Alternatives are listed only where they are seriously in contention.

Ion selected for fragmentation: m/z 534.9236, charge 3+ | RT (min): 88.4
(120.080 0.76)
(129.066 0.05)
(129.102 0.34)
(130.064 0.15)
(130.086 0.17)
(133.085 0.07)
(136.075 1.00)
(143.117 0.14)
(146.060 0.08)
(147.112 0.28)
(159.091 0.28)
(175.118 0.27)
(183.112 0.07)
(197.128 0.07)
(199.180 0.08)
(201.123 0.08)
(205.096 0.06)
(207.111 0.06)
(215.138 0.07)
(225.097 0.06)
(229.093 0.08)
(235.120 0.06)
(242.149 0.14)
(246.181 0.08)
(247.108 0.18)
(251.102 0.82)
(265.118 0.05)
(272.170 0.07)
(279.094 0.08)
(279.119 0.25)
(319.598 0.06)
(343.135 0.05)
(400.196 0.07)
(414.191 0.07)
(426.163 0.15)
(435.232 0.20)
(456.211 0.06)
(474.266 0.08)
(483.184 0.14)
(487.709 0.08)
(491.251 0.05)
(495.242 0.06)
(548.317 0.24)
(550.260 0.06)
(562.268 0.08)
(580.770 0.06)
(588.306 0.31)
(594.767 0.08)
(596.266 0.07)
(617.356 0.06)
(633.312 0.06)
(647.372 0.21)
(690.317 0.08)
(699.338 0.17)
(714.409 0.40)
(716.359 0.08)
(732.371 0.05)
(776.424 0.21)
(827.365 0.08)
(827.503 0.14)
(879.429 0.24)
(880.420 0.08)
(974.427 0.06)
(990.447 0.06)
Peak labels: 120.080 = imm F, 129.102 = y1-H2O, 130.086 = y1-NH3, 136.075 = imm Y, 147.112 = y1, 205.096 = internal FG, 229.093 = internal NN, 242.149 = internal LQ, 246.181 = y2, 251.102 = a2, 279.094 = b2, 343.135 = internal NNN, 426.163 = b3, 474.266 = y4, 483.184 = b4, 588.306 = y5, 596.266 = b5, 699.338 = y6-NH3, 716.359 = y6, 879.429 = y7, 990.447 = y8-NH3
Matches:
  DYFGLQYQNNNVK (confidence 0.99)
PTMs: none
Monoisotopic mass: 1601.7474 Da
Matched intensity: 52%
Backbone bonds with an ion: 10 of 12
Taxon: Mytilus edulis
Stretches of unproven order: D1-Y2

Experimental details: The sample is from Mytilus edulis. Experimental condition: material: digestive gland mitochondria; extract: phosphoprotein enrichment; treatment: normoxic control. Enzyme used for proteolysis: trypsin. What were the spectra measured on? Q Exactive.